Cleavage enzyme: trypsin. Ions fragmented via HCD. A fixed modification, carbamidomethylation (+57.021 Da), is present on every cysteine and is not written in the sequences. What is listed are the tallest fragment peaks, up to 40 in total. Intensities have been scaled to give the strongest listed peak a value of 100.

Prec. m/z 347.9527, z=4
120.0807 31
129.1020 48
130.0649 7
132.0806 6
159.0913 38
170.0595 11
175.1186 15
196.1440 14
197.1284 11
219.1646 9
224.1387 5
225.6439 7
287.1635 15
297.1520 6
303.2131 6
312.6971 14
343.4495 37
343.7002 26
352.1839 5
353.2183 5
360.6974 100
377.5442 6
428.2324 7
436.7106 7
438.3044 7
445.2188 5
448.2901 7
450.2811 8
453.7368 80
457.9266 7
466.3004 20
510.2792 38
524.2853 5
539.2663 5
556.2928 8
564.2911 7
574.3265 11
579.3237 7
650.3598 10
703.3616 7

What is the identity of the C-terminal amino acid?
The residue is arginine (R).

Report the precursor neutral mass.
The m/z less the proton mass (1.00728), all multiplied by 4, is 1387.782 Da.

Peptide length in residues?
Residues: 10.

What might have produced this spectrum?
QIKIWFQNRR [99%]

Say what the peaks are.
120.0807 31 imm F
129.1020 48 none
130.0649 7 none
132.0806 6 none
159.0913 38 imm W
170.0595 11 none
175.1186 15 y1
196.1440 14 none
197.1284 11 none
219.1646 9 none
224.1387 5 b2-H2O
225.6439 7 none
287.1635 15 y4++
297.1520 6 none
303.2131 6 none
312.6971 14 none
343.4495 37 prec-H2O++++
343.7002 26 prec-H2O++++ isotope
352.1839 5 y5-NH3++
353.2183 5 b3-NH3
360.6974 100 y5++
377.5442 6 none
428.2324 7 y3-NH3
436.7106 7 none
438.3044 7 none
445.2188 5 y6-NH3++
448.2901 7 none
450.2811 8 none
453.7368 80 y6++
457.9266 7 none
466.3004 20 b4-NH3
510.2792 38 y7++
524.2853 5 none
539.2663 5 none
556.2928 8 y4-NH3
564.2911 7 none
574.3265 11 y8++
579.3237 7 none
650.3598 10 none
703.3616 7 y5-NH3

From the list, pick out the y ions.
y1, y4, y5, y6, y7 and y8.

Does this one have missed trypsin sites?
Missed after K3 and R9; count 2.

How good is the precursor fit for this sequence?
The calculated m/z equals 347.9532; accordingly, the error equals -1.4 ppm.

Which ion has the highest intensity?
m/z 360.6974 is labelled y5++, which refers to the last 5 residues (FQNRR), charge 2+.